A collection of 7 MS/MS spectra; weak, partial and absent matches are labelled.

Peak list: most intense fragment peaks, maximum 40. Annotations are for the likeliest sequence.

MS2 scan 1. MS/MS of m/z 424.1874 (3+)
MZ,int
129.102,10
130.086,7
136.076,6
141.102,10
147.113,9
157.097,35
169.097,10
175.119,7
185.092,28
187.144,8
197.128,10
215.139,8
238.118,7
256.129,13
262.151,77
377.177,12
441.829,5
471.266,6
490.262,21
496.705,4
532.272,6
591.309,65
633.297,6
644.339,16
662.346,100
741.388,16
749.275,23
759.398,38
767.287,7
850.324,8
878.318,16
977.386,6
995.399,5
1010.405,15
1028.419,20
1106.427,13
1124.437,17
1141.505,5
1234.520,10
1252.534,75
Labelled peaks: 129.102 [y1-H2O], 130.086 [y1-NH3], 147.113 [y1], 215.139 [a2], 749.275 [b7-H2O], 767.287 [b7], 878.318 [b8-H2O], 977.386 [b9-H2O], 995.399 [b9], 1010.405 [y9-H2O], 1028.419 [y9], 1106.427 [b10-H2O], 1124.437 [b10], 1141.505 [y10]
Best match: EIGQSVDEVEK and a calcium ion in place of two protons (+37.947 Da), position not fixed by the fragments (0.90)

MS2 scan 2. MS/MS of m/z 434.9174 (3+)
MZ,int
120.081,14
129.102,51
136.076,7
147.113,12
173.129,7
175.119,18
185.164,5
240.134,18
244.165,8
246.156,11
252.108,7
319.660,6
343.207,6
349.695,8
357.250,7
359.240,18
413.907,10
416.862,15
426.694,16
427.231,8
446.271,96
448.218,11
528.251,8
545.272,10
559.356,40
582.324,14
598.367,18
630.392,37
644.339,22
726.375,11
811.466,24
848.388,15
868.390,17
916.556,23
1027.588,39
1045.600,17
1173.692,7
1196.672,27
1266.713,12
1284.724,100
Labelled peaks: 175.119 [y1], 240.134 [b2-H2O], 246.156 [y2], 359.240 [y3], 446.271 [y4], 559.356 [y5], 630.392 [y6], 726.375 [b6-H2O], 916.556 [y8], 1027.588 [y9-H2O], 1045.600 [y9], 1173.692 [y10]
Best match: EKETK[Carbamidomethyl]ALSLAR (0.70)

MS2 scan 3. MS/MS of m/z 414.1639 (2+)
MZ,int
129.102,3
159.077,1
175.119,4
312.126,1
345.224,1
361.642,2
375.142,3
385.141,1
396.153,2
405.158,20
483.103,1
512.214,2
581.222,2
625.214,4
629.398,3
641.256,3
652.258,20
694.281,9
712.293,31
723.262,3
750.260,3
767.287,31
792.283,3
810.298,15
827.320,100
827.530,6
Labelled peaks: 159.077 [a2], 175.119 [y1], 312.126 [y5-H2O^2], 345.224 [y3], 405.158 [parent-H2O^2], 483.103 [b4], 641.256 [y5], 694.281 [y6-H2O], 712.293 [y6], 827.320 [parent]
Best match: DAEEAVR with a calcium ion in place of two protons (+37.947 Da); the site is not settled (0.90)

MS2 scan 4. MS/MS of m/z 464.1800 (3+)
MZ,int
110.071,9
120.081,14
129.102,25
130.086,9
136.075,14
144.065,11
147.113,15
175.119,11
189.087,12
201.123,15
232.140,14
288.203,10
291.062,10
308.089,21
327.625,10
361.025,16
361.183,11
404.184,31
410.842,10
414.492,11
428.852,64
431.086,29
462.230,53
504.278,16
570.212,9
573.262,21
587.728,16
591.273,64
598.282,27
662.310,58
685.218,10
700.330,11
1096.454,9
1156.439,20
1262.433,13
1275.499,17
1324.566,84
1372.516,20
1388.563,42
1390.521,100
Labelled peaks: 129.102 [y1-H2O], 130.086 [y1-NH3], 147.113 [y1], 189.087 [a2], 573.262 [b5], 587.728 [y9^2], 1156.439 [y9-H2O], 1275.499 [y10], 1390.521 [parent]
Best match: DTEQVDNWMSK + a calcium ion in place of two protons (+37.947 Da) (site open) (0.40)

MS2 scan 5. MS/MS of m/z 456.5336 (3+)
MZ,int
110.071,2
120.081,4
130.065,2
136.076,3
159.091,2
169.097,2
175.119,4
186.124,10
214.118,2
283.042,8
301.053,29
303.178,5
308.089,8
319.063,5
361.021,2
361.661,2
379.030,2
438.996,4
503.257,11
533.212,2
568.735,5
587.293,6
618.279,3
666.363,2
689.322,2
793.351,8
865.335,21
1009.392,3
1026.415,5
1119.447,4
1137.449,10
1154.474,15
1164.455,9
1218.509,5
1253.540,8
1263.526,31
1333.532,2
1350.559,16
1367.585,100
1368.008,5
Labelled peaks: 175.119 [y1], 186.124 [a2], 214.118 [b2], 303.178 [y2], 503.257 [y4], 568.735 [y10-H2O^2], 618.279 [y5], 689.322 [y6], 865.335 [b8], 1009.392 [y9-NH3], 1026.415 [y9], 1137.449 [y10-NH3], 1154.474 [y10], 1253.540 [y11], 1367.585 [parent]
Best match: NVQDAIADAEQR and a calcium ion in place of two protons (+37.947 Da), position not fixed by the fragments (0.90)

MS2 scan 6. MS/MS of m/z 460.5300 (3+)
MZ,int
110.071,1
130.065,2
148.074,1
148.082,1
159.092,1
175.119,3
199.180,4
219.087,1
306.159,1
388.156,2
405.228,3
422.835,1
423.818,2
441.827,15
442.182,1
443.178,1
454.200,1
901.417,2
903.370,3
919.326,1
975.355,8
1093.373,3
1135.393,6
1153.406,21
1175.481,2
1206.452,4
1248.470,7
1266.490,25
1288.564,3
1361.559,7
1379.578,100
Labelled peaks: 175.119 [y1], 199.180 [a2], 306.159 [y2], 405.228 [y3], 422.835 [y10^3], 975.355 [b8], 1135.393 [y9-H2O], 1153.406 [y9], 1248.470 [y10-H2O], 1266.490 [y10], 1379.578 [parent]
Best match: ILYSQC[Carbamidomethyl]GDVMR with a calcium ion in place of two protons (+37.947 Da) (unlocalised) (0.90)

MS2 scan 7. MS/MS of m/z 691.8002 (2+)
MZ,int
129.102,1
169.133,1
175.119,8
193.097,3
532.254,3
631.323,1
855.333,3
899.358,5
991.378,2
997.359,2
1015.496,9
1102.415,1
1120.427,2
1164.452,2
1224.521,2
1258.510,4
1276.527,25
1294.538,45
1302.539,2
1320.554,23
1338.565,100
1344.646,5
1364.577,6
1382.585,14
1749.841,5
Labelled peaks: 175.119 [y1], 532.254 [y4], 631.323 [y5], 997.359 [y8-NH3], 1224.521 [y10], 1382.585 [parent]
Best match: GTPLDTEVPMER with a calcium ion in place of two protons (+37.947 Da) (unlocalised) (0.40)

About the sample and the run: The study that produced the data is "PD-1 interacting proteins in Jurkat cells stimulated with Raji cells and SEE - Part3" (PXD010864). Species of origin: Homo sapiens. Protease for the digest: trypsin. Acquired on Orbitrap Fusion Lumos. Note that fragments of known charge are reported as if singly charged.